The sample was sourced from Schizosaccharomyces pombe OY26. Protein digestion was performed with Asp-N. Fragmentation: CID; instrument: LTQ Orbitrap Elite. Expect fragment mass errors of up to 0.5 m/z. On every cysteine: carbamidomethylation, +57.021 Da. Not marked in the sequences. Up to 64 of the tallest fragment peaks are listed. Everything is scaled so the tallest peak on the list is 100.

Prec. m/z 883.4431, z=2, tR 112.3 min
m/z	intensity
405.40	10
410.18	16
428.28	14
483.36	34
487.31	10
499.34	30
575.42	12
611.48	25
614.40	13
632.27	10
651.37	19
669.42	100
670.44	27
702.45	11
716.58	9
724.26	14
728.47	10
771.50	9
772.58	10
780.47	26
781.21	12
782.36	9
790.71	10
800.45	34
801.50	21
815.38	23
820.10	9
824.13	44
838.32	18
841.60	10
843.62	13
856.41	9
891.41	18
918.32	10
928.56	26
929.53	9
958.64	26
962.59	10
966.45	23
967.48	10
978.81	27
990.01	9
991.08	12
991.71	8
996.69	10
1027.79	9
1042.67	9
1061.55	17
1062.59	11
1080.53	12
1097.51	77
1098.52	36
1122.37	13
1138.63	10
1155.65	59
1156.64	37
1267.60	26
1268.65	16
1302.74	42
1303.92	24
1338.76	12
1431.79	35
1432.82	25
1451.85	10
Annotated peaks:
b4-H2O 410.18
b4 428.28
b5 499.34
b7-H2O 651.37
b7 669.42
b7+i 670.44
b13(2+) 716.58
y6 724.26
y14(2+) 790.71
b8 800.45
b8+i 801.50
b15(2+) 824.13
y7 838.32
b9 928.56
b9+i 929.53
y8 966.45
y8+i 967.48
b10 1042.67
y9-NH3 1080.53
y9 1097.51
y9+i 1098.52
b11-NH3 1138.63
b11 1155.65
b11+i 1156.64
y11 1267.60
y11+i 1268.65
b12 1302.74
b12+i 1303.92
y12 1338.76
b13 1431.79
b13+i 1432.82
y13 1451.85
Best hit: DAKLAGIMQNIFEQST - 99%
Elemental formula: C76H124N20O26S; Monoisotopic mass: 1764.8716 Da; Mass error: +0.0 ppm; Matched intensity: 66%; Cleavages seen: 12 of 15; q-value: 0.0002; Protein match: NADP-specific glutamate dehydrogenase (gdh1, P78804); Protein positions: 396-411; Taxon: Schizosaccharomyces pombe; Order not fixed by the main ion series: D1-A2, G6-I7, Q14-S15